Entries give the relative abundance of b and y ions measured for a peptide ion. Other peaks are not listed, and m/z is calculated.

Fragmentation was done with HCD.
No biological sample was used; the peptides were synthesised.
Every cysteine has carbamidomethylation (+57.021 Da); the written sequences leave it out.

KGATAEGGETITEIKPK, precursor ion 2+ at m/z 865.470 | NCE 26
244.1656 100 y2
257.1608 6 b3
358.2085 6 b4
372.2605 34 y3
429.2456 11 b5
485.3446 20 y4
508.2564 5 b11^2
558.2882 19 b6
558.7802 5 b12^2
615.3097 6 b7
623.3015 14 b13^2
672.3311 5 b8
679.8436 7 b14^2
792.4174 24 b16^2
801.4227 48 y16^2
828.5189 5 y7
929.5666 7 y8
1015.5055 20 b11
1115.6306 6 y10
1116.5531 12 b12
1172.6521 31 y11
1245.5957 46 b13
1301.6947 15 y12
1358.6798 88 b14
1372.7318 12 y13
1473.7795 6 y14
1486.7748 59 b15
1601.8381 7 y16

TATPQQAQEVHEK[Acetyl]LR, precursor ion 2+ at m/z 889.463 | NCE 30
173.0921 8 b2
175.1190 5 y1
274.1397 3 b3
371.1925 25 b4
458.3085 9 y3
587.3511 9 y4
640.3413 2 y10^2
724.4100 18 y5
752.8970 100 y12^2
803.4208 21 y13^2
823.4785 11 y6
952.5211 11 y7
1080.5796 14 y8
1151.6167 19 y9
1279.6753 13 y10
1407.7339 5 y11
1504.7866 10 y12

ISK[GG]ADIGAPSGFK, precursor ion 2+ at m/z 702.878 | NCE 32
147.1128 8 y1
201.1234 6 b2
294.1812 5 y2
351.2027 7 y3
438.2347 5 y4
443.2613 13 b3
514.2984 7 b4
535.2875 84 y5
602.8196 22 y11^2
606.3246 14 y6
629.3253 10 b5
646.3357 24 y12^2
663.3461 77 y7
742.4094 6 b6
776.4301 40 y8
799.4308 2 b7
870.4680 6 b8
891.4570 66 y9
962.4942 100 y10
1204.6321 10 y11
1291.6641 8 y12

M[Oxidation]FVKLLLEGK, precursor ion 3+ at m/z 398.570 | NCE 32
147.1128 32 y1
204.1343 100 y2
223.6341 6 y4^2
280.1761 4 y5^2
295.1111 14 b2
333.1768 47 y3
394.1795 22 b3
400.7657 7 y7^2
446.2609 77 y4
450.2999 4 y8^2
522.2745 3 b4
523.8340 2 y9^2
559.3450 32 y5
635.3585 8 b5
672.4291 20 y6
748.4426 3 b6
800.5240 10 y7

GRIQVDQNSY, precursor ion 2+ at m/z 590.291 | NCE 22
182.0812 41 y1
214.1299 7 b2
269.1132 59 y2
327.2139 5 b3
335.1876 2 b6^2
383.1561 15 y3
399.2169 6 b7^2
455.2725 29 b4
456.2383 22 b8^2
499.7543 100 b9^2
511.2147 6 y4
554.3409 68 b5
626.2416 12 y5
669.3679 35 b6
725.3101 7 y6
797.4265 48 b7
853.3687 2 y7
911.4694 63 b8
966.4527 2 y8
998.5014 33 b9

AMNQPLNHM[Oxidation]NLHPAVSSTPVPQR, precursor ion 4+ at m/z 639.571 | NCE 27
175.1190 5 y1
200.6188 6 y3^2
203.0849 11 b2
298.6794 29 y5^2
317.1278 5 b3
349.2032 2 y6^2
400.2303 100 y3
445.1864 5 b4
499.2987 13 y4
569.8144 5 y11^2
596.3515 87 y5
697.3992 2 y6
704.3654 17 y19^3
709.3268 6 b12^2
784.4312 2 y7
785.0659 24 y21^3
793.3718 6 b14^2
842.9059 11 b15^2
871.4632 8 y8
886.4220 11 b16^2
929.9380 13 b17^2
980.4619 22 b18^2
1056.0443 5 y19^2
1078.5225 2 b20^2
1138.6215 5 y11
1417.6464 3 b12

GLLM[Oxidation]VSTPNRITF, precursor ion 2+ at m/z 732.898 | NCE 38
166.0863 8 y1
171.1128 24 b2
267.1339 11 y2
284.1969 65 b3
374.2110 4 y6^2
431.2323 24 b4
530.3007 3 b5
536.3191 5 y4
650.3621 4 y5
747.4148 68 y6
848.4625 27 y7
935.4945 100 y8
1034.5629 57 y9
1085.5771 2 b10
1181.5983 7 y10

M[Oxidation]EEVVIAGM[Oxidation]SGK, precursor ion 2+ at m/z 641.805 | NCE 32
147.1128 3 y1
204.1343 6 y2
277.0853 82 b2
291.1663 15 y3
406.1279 100 b3
438.2017 6 y4
495.2232 39 y5
505.1963 45 b4
566.2603 63 y6
604.2647 12 b5
679.3444 73 y7
717.3488 3 b6
778.4128 79 y8
877.4811 41 y9
1006.5237 30 y10
1135.5664 6 y11

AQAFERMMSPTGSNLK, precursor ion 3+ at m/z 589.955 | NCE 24
147.1128 2 y1
200.1030 23 b2
271.1401 6 b3
358.7005 12 y7^2
402.2165 3 y8^2
467.7368 2 y9^2
526.7363 2 b9^2
611.3076 2 y11^2
619.3409 3 y6
675.8289 6 y12^2
716.3937 14 y7
749.3630 24 y13^2
784.8816 100 y14^2
803.4258 8 y8
834.3927 2 b7
965.4332 2 b8
1052.4652 6 b9

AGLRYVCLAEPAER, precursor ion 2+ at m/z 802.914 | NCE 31
175.1190 54 y1
242.1499 2 b3
398.2510 14 b4
467.2524 5 b8^2
472.2514 100 y4
601.2940 11 y5
660.3828 3 b6
672.3311 11 y6
682.3430 6 y11^2
738.8850 3 y12^2
785.4152 20 y7
820.4134 3 b7
933.4975 6 b8
945.4459 25 y8
1004.5346 14 b9
1044.5143 17 y9
1133.5771 94 b10
1207.5776 30 y10
1301.6671 3 b12
1430.7097 19 b13

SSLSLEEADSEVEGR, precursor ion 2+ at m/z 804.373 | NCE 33
175.0713 16 b2
175.1190 8 y1
232.1404 31 y2
288.1554 17 b3
361.1830 20 y3
375.1874 24 b4
460.2514 20 y4
488.2715 4 b5
589.2940 11 y5
617.3141 4 b6
676.3260 61 y6
746.3567 2 b7
791.3530 51 y7
862.3901 70 y8
991.4327 83 y9
1120.4753 100 y10
1233.5593 39 y11
1320.5914 42 y12
1433.6754 2 y13